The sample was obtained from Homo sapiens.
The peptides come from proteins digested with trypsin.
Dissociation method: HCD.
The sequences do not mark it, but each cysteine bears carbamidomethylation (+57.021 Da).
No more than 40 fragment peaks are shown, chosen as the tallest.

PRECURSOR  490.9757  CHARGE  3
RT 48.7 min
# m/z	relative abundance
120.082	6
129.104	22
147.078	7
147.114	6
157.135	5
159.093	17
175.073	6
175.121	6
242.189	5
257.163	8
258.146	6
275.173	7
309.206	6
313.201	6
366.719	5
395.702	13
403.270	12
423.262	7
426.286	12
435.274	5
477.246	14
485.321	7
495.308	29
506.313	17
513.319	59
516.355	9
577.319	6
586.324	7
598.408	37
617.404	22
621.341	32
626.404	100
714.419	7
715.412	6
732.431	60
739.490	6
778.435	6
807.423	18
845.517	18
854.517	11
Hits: {"RGVLSLIDTLKQK": "99%"}
Formula: C65H119N19O19; Monoisotopic mass: 1469.8930 Da; Error: +8.4 ppm; Matched intensity: 74%; Species: Homo sapiens; Measured neutral mass: 1469.905 Da; Order not fixed by the main ion series: R1-V3
Fragment assignments:
- 147.11: y1
- 275.17: y2
- 403.27: y3
- 516.36: y4
- 617.40: y5
- 309.21: y5(2+)
- 732.43: y6
- 366.72: y6(2+)
- 845.52: y7
- 423.26: y7(2+)
- 313.20: b3
- 426.29: b4
- 513.32: b5
- 257.16: b5(2+)
- 626.40: b6
- 739.49: b7
- 854.52: b8
- 129.10: y1-H2O
- 258.15: y2-NH3
- 714.42: y6-H2O
- 715.41: y6-NH3
- 495.31: b5-H2O
- 485.32: a5
- 598.41: a6
- 242.19: int. LK